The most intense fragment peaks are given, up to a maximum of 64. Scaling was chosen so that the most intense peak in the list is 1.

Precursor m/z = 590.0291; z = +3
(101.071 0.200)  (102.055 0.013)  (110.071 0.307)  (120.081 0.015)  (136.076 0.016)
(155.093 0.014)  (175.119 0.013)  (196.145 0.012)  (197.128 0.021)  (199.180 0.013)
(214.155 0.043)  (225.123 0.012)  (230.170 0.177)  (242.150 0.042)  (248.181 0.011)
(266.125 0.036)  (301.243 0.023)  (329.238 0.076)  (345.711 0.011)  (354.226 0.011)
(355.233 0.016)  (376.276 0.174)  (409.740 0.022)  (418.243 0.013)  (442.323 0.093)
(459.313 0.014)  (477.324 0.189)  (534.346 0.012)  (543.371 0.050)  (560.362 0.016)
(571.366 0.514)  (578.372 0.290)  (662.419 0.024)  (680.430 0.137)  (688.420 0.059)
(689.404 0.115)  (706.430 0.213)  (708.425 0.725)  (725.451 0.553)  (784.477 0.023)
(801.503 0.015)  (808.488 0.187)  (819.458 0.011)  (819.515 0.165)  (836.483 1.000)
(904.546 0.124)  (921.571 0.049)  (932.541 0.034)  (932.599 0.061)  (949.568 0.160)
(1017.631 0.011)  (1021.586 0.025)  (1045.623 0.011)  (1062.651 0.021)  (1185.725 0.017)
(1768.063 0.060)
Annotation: y1+ +K[TMT6plex] 376.276; y2+ +T 477.324; y3+ +T 578.372; y4+ +Q 706.430; y5+ +L 819.515; y6+ +L 932.599; b1+ +[TMT6plex]-V 329.238; b2+ +L 442.323; b3+ +E 571.366; b4+ +H 708.425; b5+ +Q 836.483; b6+ +L 949.568; b7+ +L 1062.651; y2-H2O+ 459.313; y3-H2O+ 560.362; y4-H2O+ 688.420; y4-NH3+ 689.404; y5-H2O+ 801.503; b4-H2O++ 345.711; b5-NH3+ 819.458; b5-H2O++ 409.740; b6-NH3+ 932.541; b7-NH3+ 1045.623; a1+ 301.243; a3+ 543.371; a4+ 680.430; a5+ 808.488; a6+ 921.571; internal-QL-CO 214.155; internal-QL 242.150; internal-HQ 266.125; internal-QLL 355.233; Q immonium 101.071; E immonium 102.055; H immonium 110.071; cleaved tag 230.170
Call: [TMT6plex]-VLEHQLLQTTK[TMT6plex]
Match confidence: 99%
Next best: nothing close
Modified residues: a TMT 6/10/11-plex tag on the N-terminus and a TMT 6/10/11-plex tag on K11; Chemical formula: C74[13C]8H140N18[15N]2O22; Monoisotopic mass: 1767.0660 Da; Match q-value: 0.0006; From protein: Thioredoxin domain-containing protein 9 (TXNDC9, O14530); Protein positions: 13-23; Precursor neutral mass: 1767.065 Da

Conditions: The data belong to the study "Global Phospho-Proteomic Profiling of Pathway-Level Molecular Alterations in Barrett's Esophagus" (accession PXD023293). Taxonomy: Homo sapiens. The sample: material: esophageal biopsy; multiplexed: Barrett's esophagus, paired adjacent normal and non-Barrett's control biopsies. Digestion of the proteins employed trypsin. Acquisition instrument: Q Exactive HF-X. The software merged each recognised isotope cluster into one peak at charge 1.